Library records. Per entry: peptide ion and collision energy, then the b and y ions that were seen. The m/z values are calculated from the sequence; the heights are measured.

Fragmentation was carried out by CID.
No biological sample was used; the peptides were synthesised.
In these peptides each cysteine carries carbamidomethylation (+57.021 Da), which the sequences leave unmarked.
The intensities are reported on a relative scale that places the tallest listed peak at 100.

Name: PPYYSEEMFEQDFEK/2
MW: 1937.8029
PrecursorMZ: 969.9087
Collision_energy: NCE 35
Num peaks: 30
276.16 2 y2
358.18 20 b3
423.22 52 y3
521.24 39 b4
537.23 1 y8++
538.25 32 y4
608.27 16 b5
666.31 37 y5
709.79 5 y11++
737.31 31 b6
791.32 3 y12++
795.35 48 y6
866.36 62 b7
872.86 7 y13++
921.38 87 y14++
942.42 78 y7
997.40 55 b8
1073.46 67 y8
1144.47 58 b9
1202.50 49 y9
1273.51 77 b10
1331.55 31 y10
1401.57 33 b11
1418.58 83 y11
1516.59 100 b12
1581.64 48 y12
1663.66 9 b13
1744.70 17 y13
1792.70 25 b14
1841.76 12 y14

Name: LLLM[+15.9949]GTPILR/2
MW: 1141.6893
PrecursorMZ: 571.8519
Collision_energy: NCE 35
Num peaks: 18
175.12 2 y1
227.18 13 b2
288.20 3 y2
340.26 7 b3
401.29 2 y3
402.23 6 y7++
458.77 100 y8++
487.29 14 b4
498.34 32 y4
515.31 5 y9++
544.32 3 b5
599.39 6 y5
645.36 10 b6
656.41 43 y6
803.44 32 y7
855.50 2 b8
916.53 18 y8
968.58 3 b9

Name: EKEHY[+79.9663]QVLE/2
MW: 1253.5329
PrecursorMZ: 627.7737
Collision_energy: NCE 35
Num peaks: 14
261.14 13 y2
360.21 1 y3
448.17 1 b6++
488.27 4 y4
497.71 18 b7++
499.20 1 y7++
524.25 2 b4
554.25 100 b8++
563.25 3 y8++
731.30 2 y5
767.28 1 b5
895.33 4 b6
994.40 22 b7
1107.49 4 b8

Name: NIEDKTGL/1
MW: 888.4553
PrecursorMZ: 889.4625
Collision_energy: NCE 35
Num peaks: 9
357.18 18 b3
418.27 20 y4
472.20 37 b4
533.29 37 y5
600.30 35 b5
662.34 22 y6
701.35 100 b6
758.37 31 b7
775.42 7 y7

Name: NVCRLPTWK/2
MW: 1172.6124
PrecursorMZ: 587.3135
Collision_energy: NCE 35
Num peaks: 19
214.12 9 b2
322.17 12 b5++
333.19 28 y2
374.15 6 b3
400.74 5 y6++
421.22 7 b7++
434.24 14 y3
480.76 41 y7++
514.26 23 b8++
530.25 63 b4
531.29 96 y4
643.33 90 b5
644.38 35 y5
740.39 12 b6
800.48 18 y6
841.43 100 b7
960.51 79 y7
1027.51 84 b8
1059.58 3 y8

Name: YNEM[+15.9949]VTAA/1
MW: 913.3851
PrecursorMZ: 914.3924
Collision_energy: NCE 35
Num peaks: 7
407.16 1 b3
508.24 3 y5
554.19 6 b4
637.29 4 y6
653.26 33 b5
754.31 24 b6
825.34 100 b7

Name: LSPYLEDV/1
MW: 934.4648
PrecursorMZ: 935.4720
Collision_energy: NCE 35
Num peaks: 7
461.24 3 b4
475.24 4 y4
574.32 12 b5
703.37 25 b6
735.36 100 y6
818.39 17 b7
822.39 2 y7

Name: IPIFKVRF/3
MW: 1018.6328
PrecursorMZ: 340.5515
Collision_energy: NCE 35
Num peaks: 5
211.14 3 b2
322.19 6 y2
324.23 3 b3
405.26 7 y6++
453.78 100 y7++